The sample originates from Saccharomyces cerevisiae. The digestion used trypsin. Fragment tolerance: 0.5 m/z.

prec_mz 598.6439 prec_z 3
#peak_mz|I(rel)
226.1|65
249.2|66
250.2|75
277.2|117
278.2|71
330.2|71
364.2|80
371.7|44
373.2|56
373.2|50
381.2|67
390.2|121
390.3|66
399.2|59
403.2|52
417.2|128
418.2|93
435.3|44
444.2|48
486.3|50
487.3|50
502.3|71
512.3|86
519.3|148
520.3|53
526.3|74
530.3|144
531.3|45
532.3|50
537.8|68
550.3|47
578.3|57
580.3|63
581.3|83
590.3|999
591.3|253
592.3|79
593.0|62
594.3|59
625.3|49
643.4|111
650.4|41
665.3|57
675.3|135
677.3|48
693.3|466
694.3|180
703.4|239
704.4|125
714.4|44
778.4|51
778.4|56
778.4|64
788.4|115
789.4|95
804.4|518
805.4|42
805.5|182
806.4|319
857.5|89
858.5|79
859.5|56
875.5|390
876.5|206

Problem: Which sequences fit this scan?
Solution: IYSVDDIIATLAENEK [0.99]

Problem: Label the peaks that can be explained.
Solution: 249.2 = a2 | 277.2 = b2 | 364.2 = b3 | 373.2 = y3-NH3 | 390.2 = y3 | 502.3 = y4-NH3 | 519.3 = y4 | 520.3 = y4 iso1 | 578.3 = b5 | 590.3 = y5 | 591.3 = y5 iso1 | 675.3 = b6-H2O | 693.3 = b6 | 694.3 = b6 iso1 | 703.4 = y6 | 704.4 = y6 iso1 | 788.4 = b7-H2O | 804.4 = y7 | 805.4 = y7 iso1 | 806.4 = b7 | 857.5 = y8-H2O | 875.5 = y8 | 876.5 = y8 iso1

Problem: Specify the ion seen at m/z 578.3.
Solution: The annotation at m/z 578.3 is b5, which stands for the first 5 residues (IYSVD), charge 1+.